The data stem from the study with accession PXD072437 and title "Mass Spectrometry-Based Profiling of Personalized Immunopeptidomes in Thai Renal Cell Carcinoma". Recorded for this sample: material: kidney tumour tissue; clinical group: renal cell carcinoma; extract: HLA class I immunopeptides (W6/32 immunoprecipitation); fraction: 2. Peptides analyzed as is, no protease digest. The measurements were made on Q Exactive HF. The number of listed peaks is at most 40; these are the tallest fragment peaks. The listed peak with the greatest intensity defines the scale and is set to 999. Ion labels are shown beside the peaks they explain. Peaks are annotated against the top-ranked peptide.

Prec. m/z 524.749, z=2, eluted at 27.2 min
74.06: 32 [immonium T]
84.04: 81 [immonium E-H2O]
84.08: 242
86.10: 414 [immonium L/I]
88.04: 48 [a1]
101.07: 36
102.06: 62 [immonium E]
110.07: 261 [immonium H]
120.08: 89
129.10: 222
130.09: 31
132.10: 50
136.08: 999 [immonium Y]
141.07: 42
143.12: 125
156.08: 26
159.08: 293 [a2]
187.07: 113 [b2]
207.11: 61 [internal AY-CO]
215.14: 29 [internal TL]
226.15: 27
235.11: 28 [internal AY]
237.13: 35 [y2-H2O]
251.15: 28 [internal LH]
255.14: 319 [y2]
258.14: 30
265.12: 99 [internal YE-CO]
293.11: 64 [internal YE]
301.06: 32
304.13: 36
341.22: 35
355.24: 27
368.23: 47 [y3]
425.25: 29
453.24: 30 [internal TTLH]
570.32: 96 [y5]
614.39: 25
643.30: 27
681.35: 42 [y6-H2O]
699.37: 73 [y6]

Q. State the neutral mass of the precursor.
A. Applying (m/z − 1.00728) × 2 yields 1047.483 Da.

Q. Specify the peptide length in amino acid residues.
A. Length: 9 residues.

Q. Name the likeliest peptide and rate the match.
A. DAYETTLHV
Probability: 99%